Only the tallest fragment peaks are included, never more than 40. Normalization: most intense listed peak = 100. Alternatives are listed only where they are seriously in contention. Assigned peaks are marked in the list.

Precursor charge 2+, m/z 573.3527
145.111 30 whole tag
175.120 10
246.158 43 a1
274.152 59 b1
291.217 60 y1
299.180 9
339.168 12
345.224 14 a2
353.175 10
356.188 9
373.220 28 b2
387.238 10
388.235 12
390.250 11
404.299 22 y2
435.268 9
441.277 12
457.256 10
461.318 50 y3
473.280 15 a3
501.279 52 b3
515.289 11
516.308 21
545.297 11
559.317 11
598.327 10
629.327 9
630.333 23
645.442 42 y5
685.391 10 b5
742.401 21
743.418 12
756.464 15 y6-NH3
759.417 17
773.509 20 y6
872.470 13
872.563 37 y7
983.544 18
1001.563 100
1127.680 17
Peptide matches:
#1 (itraq4)-EVQALGLK(itraq4) (0.99)
Formula: C46[13C]6H92N12[15N]2O14 | Error: -13.2 ppm | Protein: 5-methyltetrahydropteroyltriglutamate--homocysteine methyltransferase (metE, B5ELU7) | Species: Acidithiobacillus ferrooxidans | Order taken from the database: A4-L5

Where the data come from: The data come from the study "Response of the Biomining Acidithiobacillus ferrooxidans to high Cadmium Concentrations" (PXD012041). The sample analysed here came from Acidithiobacillus ferrooxidans ATCC 53993. Recorded for this sample: strain: ATCC 53993; material: cells; itraq mix: control (114), adapted to 100 mM CdSO4 (115), 60 min shock in 75 mM CdSO4 (116). Enzymatic digestion was performed using trypsin. Instrument of acquisition: TripleTOF 5600.